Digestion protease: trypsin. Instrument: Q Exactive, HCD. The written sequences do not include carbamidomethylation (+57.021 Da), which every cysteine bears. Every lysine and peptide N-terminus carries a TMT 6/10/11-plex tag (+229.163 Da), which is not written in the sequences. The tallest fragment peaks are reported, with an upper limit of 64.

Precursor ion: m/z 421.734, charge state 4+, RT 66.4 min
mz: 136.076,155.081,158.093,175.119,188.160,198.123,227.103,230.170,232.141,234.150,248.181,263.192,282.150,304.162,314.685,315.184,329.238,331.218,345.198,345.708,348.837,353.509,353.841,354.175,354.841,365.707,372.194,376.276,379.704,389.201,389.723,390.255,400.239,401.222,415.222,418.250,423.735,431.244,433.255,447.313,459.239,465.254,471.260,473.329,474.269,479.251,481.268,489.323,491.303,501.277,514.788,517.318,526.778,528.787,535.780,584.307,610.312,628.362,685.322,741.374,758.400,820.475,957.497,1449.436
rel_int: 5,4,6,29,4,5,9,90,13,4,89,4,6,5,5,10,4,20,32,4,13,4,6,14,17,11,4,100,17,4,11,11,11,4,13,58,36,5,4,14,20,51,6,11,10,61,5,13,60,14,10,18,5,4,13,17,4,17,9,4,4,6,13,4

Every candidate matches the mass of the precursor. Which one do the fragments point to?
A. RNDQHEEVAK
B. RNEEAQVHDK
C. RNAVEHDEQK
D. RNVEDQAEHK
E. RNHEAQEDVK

B: RNEEAQVHDK. b and y ions with a match: 3 for A, 11 for B, 2 for C, 1 for D and 1 for E.

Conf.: confident
Peak identities: 376.276: y1, 230.170: whole tag, 479.251: b6 2+, 491.303: y2, 379.704: b4 2+, 628.362: y3, 415.222: b5 2+, 957.497: b6, 315.184: b3 2+, 314.685: y3 2+, 741.374: b4-NH3, 528.787: b7 2+, 758.400: b4